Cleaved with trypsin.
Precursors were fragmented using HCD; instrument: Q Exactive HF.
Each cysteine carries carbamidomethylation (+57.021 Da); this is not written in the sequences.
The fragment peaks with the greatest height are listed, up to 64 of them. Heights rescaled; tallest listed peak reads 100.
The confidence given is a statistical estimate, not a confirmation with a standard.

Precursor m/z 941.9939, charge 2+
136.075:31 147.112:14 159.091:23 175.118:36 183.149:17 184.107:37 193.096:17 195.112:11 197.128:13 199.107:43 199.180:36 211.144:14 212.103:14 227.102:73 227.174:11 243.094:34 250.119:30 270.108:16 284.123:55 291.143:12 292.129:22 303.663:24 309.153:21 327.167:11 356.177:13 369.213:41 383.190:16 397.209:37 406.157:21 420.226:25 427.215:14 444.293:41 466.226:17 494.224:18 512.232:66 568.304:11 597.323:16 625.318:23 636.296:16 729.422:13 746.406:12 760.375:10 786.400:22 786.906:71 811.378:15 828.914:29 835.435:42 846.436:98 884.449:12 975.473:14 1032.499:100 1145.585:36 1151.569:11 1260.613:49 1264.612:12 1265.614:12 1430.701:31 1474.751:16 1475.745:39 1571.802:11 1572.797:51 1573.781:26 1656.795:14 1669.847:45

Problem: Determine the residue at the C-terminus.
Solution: Residue: lysine (K).

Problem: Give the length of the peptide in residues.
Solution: 17 residues.

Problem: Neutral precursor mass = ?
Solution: Using (m/z − 1.00728) × 2, the mass is 1881.973 Da.

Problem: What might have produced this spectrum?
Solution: LIPEGIDIGEPLTDCLK
How sure: firm, 99%

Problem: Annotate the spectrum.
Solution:
mz,ion
147.112,y(1)
420.226,y(3)
636.296,y(5)
846.436,y(7)
975.473,y(8)
1032.499,y(9)
1145.585,y(10)
1260.613,y(11)
1430.701,y(13)
1656.795,y(15)
828.914,y(15)²⁺
227.174,b(2)
199.180,a(2)
284.123,PEG internal
397.209,IPEG internal
427.215,PLTD internal
512.232,PEGID internal
625.318,PEGIDI internal

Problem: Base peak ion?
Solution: The identity of the m/z 1032.499 peak is y(9): the last 9 residues (GEPLTDCLK), charge 1+.